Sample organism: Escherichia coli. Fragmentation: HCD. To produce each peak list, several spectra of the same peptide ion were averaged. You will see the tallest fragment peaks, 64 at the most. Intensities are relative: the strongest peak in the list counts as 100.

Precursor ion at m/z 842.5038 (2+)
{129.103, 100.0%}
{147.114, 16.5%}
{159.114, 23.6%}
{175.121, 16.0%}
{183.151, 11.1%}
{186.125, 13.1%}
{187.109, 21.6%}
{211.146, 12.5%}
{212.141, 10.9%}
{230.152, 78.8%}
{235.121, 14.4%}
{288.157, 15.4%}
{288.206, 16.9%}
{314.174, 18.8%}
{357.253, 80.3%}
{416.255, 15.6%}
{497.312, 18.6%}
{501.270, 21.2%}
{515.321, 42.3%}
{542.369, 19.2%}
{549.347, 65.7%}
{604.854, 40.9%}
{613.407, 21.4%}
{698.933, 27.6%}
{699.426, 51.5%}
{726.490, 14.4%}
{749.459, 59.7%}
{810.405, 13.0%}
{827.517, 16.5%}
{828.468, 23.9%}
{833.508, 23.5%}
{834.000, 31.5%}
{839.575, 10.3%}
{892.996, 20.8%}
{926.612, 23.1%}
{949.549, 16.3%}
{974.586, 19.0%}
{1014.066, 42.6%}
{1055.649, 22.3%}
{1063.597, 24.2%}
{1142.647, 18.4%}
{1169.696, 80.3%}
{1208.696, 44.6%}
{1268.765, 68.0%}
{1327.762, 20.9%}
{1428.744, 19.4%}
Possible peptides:
  SVTKVNESLLAGKPIK, confident
Chemical formula: C75H134N20O23; Theoretical neutral mass: 1682.9931 Da; Share of listed intensity explained: 65%; Protein match: Erythronate-4-phosphate dehydrogenase (pdxB, P05459); Order not fixed by the main ion series: S1-V2, G12-K13, P14-I15
Interpreted peaks: 129.103 is y1-H2O, 147.114 is y1, 159.114 is a2, 183.151 is int PI-CO, 186.125 is int GK, 187.109 is b2, 211.146 is int PI, 212.141 is int TK-H2O, 230.152 is int TK, 288.157 is b3, 357.253 is y3, 416.255 is b4, 497.312 is b5-H2O, 515.321 is b5, 542.369 is y5, 613.407 is y6, 698.933 is y13++, 726.490 is y7, 749.459 is y14++, 833.508 is p-H2O++, 834.000 is p-NH3++, 839.575 is y8, 926.612 is y9, 1055.649 is y10, 1142.647 is b11, 1169.696 is y11, 1268.765 is y12, 1327.762 is b13